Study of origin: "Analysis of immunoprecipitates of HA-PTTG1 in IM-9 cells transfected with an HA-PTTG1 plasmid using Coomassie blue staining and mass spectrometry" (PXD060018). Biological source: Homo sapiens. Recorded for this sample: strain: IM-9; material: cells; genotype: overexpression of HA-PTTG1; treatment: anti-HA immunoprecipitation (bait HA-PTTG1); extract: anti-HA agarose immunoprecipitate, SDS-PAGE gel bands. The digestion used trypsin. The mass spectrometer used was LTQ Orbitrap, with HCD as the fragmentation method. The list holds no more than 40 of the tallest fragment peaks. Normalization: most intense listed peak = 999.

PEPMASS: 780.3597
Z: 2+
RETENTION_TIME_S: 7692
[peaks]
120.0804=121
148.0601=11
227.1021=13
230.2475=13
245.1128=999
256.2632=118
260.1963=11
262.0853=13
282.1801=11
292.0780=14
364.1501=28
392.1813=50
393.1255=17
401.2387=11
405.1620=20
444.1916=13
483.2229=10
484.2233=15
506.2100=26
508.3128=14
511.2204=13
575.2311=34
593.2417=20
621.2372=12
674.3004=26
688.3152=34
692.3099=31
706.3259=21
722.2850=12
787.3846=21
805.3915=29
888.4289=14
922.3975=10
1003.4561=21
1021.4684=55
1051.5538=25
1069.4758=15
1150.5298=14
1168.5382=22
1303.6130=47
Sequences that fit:
1. VSLTC[+57.0215]MITDFFPE, probability 99%
Mods: carbamidomethylation on C5; Calculated monoisotopic mass: 1558.7048 Da; Mass error: +0.1 ppm; Explained intensity: 79%; Backbone bonds with an ion: 7 of 12; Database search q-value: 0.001; Measured neutral mass: 1558.705 Da; Termini: one end was not made by the enzyme
Ions assigned: {"148.0601": "y1", "245.1128": "y2", "392.1813": "y3", "401.2387": "b4", "692.3099": "b6", "805.3915": "b7", "1021.4684": "b9", "1168.5382": "b10", "227.1021": "y2-H2O", "282.1801": "b3-H2O", "674.3004": "b6-H2O", "787.3846": "b7-H2O", "888.4289": "b8-H2O", "1003.4561": "b9-H2O", "1150.5298": "b10-H2O", "262.0853": "int TC[+57.0215]", "292.0780": "int C[+57.0215]M", "364.1501": "int TDF", "393.1255": "int TC[+57.0215]M", "405.1620": "int C[+57.0215]MI", "506.2100": "int LTC[+57.0215]M", "511.2204": "int TDFF", "120.0804": "imm. F"}